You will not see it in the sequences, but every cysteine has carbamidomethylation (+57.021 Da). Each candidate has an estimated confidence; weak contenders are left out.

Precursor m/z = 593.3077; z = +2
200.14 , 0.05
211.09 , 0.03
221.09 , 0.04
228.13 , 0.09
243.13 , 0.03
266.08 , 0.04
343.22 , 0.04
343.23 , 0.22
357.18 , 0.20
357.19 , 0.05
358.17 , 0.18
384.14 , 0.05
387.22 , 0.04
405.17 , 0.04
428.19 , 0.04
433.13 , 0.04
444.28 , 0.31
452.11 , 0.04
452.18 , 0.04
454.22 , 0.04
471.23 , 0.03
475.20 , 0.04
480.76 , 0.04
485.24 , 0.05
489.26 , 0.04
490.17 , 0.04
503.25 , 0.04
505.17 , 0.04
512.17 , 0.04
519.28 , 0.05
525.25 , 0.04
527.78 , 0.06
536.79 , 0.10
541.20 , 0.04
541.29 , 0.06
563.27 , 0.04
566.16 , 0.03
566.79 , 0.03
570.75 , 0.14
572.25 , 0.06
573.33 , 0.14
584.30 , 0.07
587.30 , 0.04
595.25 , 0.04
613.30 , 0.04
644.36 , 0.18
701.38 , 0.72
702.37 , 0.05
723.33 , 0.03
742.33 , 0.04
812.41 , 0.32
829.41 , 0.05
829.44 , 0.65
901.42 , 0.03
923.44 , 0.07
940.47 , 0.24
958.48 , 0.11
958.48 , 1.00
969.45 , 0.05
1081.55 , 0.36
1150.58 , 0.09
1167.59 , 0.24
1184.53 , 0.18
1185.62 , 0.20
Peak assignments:
| m/z | ion |
|---|---|
| 200.14 | a2 |
| 228.13 | b2 |
| 243.13 | internal-IE |
| 343.23 | y3 |
| 357.18 | b3 |
| 444.28 | y4 |
| 471.23 | y9-NH3²⁺ |
| 485.24 | b4 |
| 527.78 | y10-NH3²⁺ |
| 573.33 | y5 |
| 584.30 | prec-H2O²⁺ |
| 613.30 | b6 |
| 644.36 | y6 |
| 701.38 | y7 |
| 742.33 | b7 |
| 812.41 | y8-NH3 |
| 829.44 | y8 |
| 940.47 | y9-H2O |
| 958.48 | y9 |
| 1185.62 | prec |
Best hit: NIEQGAETPVK 0.99
Modified residues: none
Formula: C50H84N14O19
Calculated monoisotopic mass: 1184.6037 Da
Error: -2.4 ppm
Explained intensity: 61%
Cleavages seen: 7 of 10
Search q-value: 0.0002
Termini: one end was not made by the enzyme
Order taken from the database: N1-I2, P9-K11

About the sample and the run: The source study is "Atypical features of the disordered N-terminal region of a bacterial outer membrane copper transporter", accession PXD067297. The sample was obtained from Caulobacter vibrioides NA1000. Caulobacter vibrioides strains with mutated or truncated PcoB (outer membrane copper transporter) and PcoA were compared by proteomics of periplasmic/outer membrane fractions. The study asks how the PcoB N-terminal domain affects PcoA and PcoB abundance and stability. Experimental condition: strain: NA1000; medium: PYE. Protein digestion was performed with trypsin. MS used: timsTOF Pro.